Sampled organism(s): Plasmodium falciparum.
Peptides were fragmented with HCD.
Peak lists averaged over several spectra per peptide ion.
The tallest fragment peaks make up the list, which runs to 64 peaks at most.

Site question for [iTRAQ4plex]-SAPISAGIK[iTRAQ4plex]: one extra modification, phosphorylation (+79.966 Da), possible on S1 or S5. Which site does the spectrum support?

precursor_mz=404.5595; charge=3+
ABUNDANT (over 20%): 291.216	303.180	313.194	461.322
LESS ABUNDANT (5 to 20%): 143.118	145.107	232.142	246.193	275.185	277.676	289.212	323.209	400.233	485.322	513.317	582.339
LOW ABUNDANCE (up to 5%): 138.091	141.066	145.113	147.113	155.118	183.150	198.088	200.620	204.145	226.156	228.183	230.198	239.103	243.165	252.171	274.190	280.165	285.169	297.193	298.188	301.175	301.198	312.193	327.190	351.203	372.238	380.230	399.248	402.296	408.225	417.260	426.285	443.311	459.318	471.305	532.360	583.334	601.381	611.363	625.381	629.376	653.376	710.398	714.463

It is on S5, making the peptide [iTRAQ4plex]-SAPIS[Phospho]AGIK[iTRAQ4plex]. Checked against b1 at 232.142, b2 at 303.180 and b4 at 513.317: S5 fits, no fit for S1.

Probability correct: 99%
Fragment annotation:
291.216,y1
461.322,y3
532.360,y4
232.142,b1
303.180,b2
400.233,b3
513.317,b4
274.190,y1-NH3
443.311,y3-H2O
601.381,y5-H3PO4
714.463,y6-H3PO4
285.169,b2-H2O
582.339,b5-H3PO4
653.376,b6-H3PO4
710.398,b7-H3PO4
204.145,a1
275.185,a2
372.238,a3
485.322,a4
145.107,tag ion
583.334,b5-H3PO4 isotope